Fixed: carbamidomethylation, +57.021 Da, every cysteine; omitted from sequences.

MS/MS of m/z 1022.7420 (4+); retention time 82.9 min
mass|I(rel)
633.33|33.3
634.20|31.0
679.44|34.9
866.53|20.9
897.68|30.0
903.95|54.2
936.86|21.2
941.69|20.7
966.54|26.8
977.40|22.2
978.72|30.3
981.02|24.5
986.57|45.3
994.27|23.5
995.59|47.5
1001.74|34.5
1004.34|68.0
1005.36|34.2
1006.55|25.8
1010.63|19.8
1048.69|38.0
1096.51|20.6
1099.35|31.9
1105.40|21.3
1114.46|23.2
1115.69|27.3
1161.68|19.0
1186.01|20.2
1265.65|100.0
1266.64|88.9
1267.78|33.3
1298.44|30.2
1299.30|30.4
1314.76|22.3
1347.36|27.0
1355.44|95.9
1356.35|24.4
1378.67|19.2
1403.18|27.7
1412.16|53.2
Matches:
* AYSGSQIDILIDQGKDDEFLSN[Deamidated]GQLLPDNFIAACTEK with an M+1 precursor - 0.30
* AYSGSQIDILIDQ[Deamidated]GKDDEFLSN[Deamidated]GQLLPDNFIAACTEK - 0.15
* AYSGSQIDILIDQGKDDEFLSN[Deamidated]GQ[Deamidated]LLPDNFIAACTEK - 0.05
* anything else - 0.50
Neutral mass: 4086.939 Da (M+1 peak)
Explained peaks, taking the likeliest candidate: y6 = 679.44 | b10 or b19++ = 1048.69 | b20++ = 1105.40 | b11 = 1161.68 | y11 = 1265.65 | y11 M+1 = 1266.64 | b25++ = 1355.44 | y12 = 1378.67 | b26-H2O++ or b26-NH3++ = 1403.18 | b26++ = 1412.16

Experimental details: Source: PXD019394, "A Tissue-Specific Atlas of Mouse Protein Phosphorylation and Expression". The sample analysed here came from Mus musculus. Tissue protein extracts separated by SDS-PAGE (65 µg), gel slices digested in-gel with trypsin; phosphopeptides enriched by SCX fractionation and IMAC; LC-MS/MS on LTQ-Velos-Orbitrap. The sample: run type: fraction series; material: brain; extract: whole proteome, in-gel tryptic digest; fraction: 10. Digestion: trypsin. Fragmentation mode: CID. MS2 resolution: low (0.5 m/z tolerance).